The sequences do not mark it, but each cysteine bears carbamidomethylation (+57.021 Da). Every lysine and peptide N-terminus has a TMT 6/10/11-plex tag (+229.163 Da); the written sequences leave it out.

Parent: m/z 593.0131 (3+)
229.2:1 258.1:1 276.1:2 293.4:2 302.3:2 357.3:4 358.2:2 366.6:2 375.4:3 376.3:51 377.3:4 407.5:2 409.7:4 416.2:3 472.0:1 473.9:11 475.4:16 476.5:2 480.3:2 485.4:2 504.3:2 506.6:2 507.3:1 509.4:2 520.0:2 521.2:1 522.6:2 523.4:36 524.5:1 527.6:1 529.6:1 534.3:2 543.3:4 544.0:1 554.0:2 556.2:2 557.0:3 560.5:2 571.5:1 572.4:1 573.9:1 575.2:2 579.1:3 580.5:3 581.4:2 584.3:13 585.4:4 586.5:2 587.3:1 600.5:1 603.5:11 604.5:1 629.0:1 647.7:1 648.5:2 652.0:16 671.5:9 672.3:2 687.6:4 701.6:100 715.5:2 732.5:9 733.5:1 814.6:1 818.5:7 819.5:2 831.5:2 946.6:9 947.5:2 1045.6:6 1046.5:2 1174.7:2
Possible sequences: {"EQLAFQVEQVK": "99%"}
Mods: only the fixed ones
Calculated mass: 1776.0187 Da
Backbone bonds with an ion: 7 of 10
Organism: Homo sapiens
Residues the ladder does not order: E1-A4
Peaks accounted for: 701.6 -> b10++, 376.3 -> y1, 523.4 -> b7++, 652.0 -> b9++, 475.4 -> y2, 603.5 -> y3, 473.9 -> b6++, 732.5 -> y4, 671.5 -> b4, 946.6 -> b6, 818.5 -> b5, 1045.6 -> b7, 377.3 -> y1 iso1, 409.7 -> b5++, 580.5 -> y8-H2O++, 416.2 -> y5++, 579.1 -> b8-H2O++, 831.5 -> y5, 947.5 -> b6 iso1, 715.5 -> y4-NH3, 1046.5 -> b7 iso1, 554.0 -> y7++, 672.3 -> b4 iso1, 819.5 -> b5 iso1, 476.5 -> y2 iso1, 733.5 -> y4 iso1, 604.5 -> y3 iso1

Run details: Biological source: Homo sapiens. Digested with trypsin. Data were collected with CID fragmentation on Orbitrap Fusion Lumos. The fragment scans are low resolution (about ±0.5 m/z).